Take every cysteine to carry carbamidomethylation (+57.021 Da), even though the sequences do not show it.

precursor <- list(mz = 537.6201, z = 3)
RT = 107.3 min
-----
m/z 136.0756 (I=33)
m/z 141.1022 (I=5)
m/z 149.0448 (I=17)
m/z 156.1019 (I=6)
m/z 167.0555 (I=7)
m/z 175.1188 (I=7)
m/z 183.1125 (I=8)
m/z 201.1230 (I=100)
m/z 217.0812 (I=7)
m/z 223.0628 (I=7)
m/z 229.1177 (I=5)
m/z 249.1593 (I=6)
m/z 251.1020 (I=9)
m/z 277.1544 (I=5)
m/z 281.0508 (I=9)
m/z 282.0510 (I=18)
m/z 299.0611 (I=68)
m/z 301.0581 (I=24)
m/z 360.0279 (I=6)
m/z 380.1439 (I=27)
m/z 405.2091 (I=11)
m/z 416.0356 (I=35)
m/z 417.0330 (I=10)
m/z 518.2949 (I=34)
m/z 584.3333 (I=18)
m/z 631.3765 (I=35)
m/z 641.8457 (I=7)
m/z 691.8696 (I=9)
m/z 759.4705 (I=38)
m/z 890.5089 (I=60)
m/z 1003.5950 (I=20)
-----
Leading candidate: DLTDYLMKILTER, 0.99
Modified residues: none
Chemical formula: C71H119N17O23S
Calculated mass: 1609.8385 Da
Bond coverage: 8 of 12
Residues whose order the peaks leave open: D1-L2, T3-Y5, T11-E12
Labelled peaks:
ion	m/z
y1	175.1188
y3	405.2091
y4	518.2949
y5	631.3765
y6	759.4705
y7	890.5089
y8	1003.5950
y11^2+	691.8696
b2	229.1177
a2	201.1230
internal-TD	217.0812
internal-YL-CO	249.1593
internal-YL	277.1544
internal-TDY	380.1439
Y immonium	136.0756

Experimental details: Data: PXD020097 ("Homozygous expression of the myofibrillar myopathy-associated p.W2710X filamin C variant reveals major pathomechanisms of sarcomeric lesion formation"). Sample from Mus musculus. Recorded for this sample: material: soleus muscle fiber sarcoplasm, laser-microdissected; extract: tryptic digest. Protein cleavage by trypsin. Instrument used: Q Exactive.